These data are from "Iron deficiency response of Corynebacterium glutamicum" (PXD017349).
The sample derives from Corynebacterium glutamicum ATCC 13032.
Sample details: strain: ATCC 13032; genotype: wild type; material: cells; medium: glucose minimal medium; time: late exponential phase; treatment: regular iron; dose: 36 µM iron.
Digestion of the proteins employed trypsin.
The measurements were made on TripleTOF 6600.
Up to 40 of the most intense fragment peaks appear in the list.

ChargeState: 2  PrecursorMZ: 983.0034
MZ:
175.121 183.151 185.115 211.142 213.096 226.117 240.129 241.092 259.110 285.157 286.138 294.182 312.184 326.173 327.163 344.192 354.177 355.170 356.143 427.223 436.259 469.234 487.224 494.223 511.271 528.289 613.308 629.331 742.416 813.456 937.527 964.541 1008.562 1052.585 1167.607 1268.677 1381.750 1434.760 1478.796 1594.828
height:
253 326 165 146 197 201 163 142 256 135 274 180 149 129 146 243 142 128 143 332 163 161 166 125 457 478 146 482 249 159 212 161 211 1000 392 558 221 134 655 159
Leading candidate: SGGGIDPLTDAPAAITPQQR (confidence 99%)
Modifications: none
Elemental formula: C83H137N25O30
Bonds covered: 10 of 19
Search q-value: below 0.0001
Protein: Aspartate--tRNA(Asp/Asn) ligase (aspS, Q8NQ19)
Taxon: Corynebacterium glutamicum
Neutral mass: 1963.992 Da
Residues the ladder does not order: S1-D6, A11-A13, P17-Q19
Annotated peaks:
mz,ion
175.121,y1
226.117,PQ internal
241.092,b4-H2O
285.157,GGGI internal
286.138,GID internal
326.173,IDP internal
354.177,b5-H2O
487.224,b6
511.271,y4-NH3
528.289,y4
629.331,y5
742.416,y6
813.456,y7
1052.585,y10
1167.607,y11
1268.677,y12
1381.750,y13
1478.796,y14